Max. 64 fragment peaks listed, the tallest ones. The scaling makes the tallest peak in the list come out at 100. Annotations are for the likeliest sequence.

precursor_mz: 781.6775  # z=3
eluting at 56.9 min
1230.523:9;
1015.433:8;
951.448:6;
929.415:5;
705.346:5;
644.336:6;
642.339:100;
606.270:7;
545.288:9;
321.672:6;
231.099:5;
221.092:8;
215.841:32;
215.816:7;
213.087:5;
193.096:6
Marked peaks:
545.29 y5
642.34 y6
321.67 y6^2
929.42 y9
231.10 b2
213.09 b2-18
Rank 1: ETLIEMHGNNGSMDGDPPAAMR (tentative)
Neutral mass: 2342.011 Da
Likely also present: GYLSQYM[Oxidation]VTDNEK (2+, m/z 782.35): b2 221.09, y5 606.27, y6 705.35, y8 1015.43, y10 1230.52

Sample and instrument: The sample originates from Streptococcus mutans serotype C. The protease here was trypsin. Spectrometer: Q Exactive HF.